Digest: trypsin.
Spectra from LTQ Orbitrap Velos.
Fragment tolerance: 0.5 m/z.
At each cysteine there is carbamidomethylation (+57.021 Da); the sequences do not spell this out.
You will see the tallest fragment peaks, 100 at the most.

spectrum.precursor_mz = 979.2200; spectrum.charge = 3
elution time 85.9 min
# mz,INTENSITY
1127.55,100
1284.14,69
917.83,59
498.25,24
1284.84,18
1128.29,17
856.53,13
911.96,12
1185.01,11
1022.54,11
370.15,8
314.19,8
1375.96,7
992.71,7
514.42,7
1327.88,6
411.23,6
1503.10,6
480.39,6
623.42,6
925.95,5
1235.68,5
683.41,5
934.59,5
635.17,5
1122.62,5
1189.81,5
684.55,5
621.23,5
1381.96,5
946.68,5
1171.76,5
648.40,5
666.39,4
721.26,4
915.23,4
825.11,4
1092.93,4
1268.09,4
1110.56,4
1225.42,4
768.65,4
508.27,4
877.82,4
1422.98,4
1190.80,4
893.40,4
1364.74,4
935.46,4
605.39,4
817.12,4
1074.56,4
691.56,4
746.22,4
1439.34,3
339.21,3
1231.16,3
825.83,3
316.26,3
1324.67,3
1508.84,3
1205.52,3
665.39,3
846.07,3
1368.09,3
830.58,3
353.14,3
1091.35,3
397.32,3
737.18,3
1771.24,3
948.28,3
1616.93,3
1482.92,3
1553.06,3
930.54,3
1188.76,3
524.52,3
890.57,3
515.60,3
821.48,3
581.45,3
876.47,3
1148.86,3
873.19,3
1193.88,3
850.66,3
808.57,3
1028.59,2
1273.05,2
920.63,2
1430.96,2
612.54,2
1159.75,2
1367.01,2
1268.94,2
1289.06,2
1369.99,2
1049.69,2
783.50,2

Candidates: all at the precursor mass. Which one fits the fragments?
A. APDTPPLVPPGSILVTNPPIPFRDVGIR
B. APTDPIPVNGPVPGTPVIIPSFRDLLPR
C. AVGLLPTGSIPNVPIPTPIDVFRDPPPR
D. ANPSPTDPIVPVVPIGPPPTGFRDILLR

The answer is D.

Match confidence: 99%
Fragment assignments:
514.42  y4
515.60  y4 isotope
665.39  b7-H2O
666.39  b7-NH3
683.41  b7
825.11  y15++
856.53  y24+++
876.47  b9-NH3
911.96  y26-H2O+++ or y26-NH3+++
917.83  y26+++
992.71  b10
1022.54  y19++
1127.55  y21++
1185.01  y22++
1188.76  b12
1284.14  y24++
1284.84  y11
1375.96  y26++
1381.96  y12